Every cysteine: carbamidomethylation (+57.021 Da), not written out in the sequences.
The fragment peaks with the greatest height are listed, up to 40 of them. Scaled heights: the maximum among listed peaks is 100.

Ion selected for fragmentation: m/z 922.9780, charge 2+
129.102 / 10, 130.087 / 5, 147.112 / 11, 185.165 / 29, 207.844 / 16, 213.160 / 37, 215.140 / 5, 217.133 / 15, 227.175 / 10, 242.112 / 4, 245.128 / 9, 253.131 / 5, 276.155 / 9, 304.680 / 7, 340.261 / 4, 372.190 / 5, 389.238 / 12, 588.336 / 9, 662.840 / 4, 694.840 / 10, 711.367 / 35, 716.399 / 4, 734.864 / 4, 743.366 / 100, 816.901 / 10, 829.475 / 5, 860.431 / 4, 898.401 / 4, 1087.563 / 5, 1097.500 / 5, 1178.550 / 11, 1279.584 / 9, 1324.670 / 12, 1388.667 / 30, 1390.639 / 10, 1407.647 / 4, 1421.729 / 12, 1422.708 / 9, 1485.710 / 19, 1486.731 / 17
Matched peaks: 743.366 y13++, 213.160 b2, 711.367 y13-CH4SO++, 1388.667 y12, 185.165 a2, 1485.710 y13, 217.133 int. FP-CO, 1324.670 y12-CH4SO, 389.238 y3, 1421.729 y13-CH4SO, 147.112 y1, 816.901 y14++, 694.840 y12++, 129.102 y1-H2O, 588.336 y5, 276.155 y2, 245.128 int. FP, 130.087 y1-NH3, 1087.563 y9, 829.475 y7, 716.399 y6, 662.840 y12-CH4SO++
Best candidate: LVFPPGM(ox)EELQAQLEK [99%]
Modifications: oxidation on M7; Chemical formula: C83H133N19O26S; Error: +1.3 ppm; Bonds covered: 10 of 15; Source protein: Polyunsaturated fatty acid lipoxygenase ALOX15 (ALOX15, P16050); Observed mass: 1843.941 Da; Order not shown by the fragments: L1-V2, P5-M7, A12-Q13

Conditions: The biological source of the sample is Homo sapiens. The sample was digested using trypsin. Run on Q Exactive HF, fragmented with HCD.